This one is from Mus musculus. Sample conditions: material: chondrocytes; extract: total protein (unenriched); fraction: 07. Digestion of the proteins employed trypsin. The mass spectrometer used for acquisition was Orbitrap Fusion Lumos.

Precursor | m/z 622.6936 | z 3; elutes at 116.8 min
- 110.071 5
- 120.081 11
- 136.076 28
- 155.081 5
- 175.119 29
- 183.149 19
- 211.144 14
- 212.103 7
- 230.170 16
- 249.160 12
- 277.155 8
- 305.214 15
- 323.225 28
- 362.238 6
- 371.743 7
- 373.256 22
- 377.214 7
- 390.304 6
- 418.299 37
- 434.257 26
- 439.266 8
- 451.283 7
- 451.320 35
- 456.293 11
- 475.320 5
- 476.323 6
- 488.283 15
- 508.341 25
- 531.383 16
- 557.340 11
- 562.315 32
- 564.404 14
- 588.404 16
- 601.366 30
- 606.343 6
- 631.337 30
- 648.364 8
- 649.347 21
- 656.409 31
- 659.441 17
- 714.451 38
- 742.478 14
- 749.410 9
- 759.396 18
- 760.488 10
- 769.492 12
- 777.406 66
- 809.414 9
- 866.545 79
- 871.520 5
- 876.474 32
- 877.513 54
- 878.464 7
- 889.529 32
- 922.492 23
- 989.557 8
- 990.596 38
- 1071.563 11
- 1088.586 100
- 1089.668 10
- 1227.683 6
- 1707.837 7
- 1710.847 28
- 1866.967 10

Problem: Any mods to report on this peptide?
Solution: Yes. Mods: a TMTpro tag on the N-terminus.

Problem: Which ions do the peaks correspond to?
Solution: 175.119 -> y(1); 373.256 -> y(3); 488.283 -> y(4); 601.366 -> y(5); 714.451 -> y(6); 877.513 -> y(7); 990.596 -> y(8); 1089.668 -> y(9); 434.257 -> b(1); 562.315 -> b(2); 649.347 -> b(3); 777.406 -> b(4); 876.474 -> b(5); 989.557 -> b(6); 631.337 -> b(3)-H2O; 759.396 -> b(4)-H2O; 749.410 -> a(4); 136.076 -> Y immonium; 305.214 -> tag ion

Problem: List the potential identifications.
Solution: (+304.21)-EQSQVLYLLDVVR (confident)
Further peaks fit a co-eluting peptide: (+304.21)-LLGATELPIVTPALR [z=3] - 456.293 -> y(4); 531.383 -> b(2); 557.340 -> y(5); 588.404 -> b(3); 656.409 -> y(6); 659.441 -> b(4); 760.488 -> b(5); 769.492 -> y(7); 866.545 -> y(8); 889.529 -> b(6)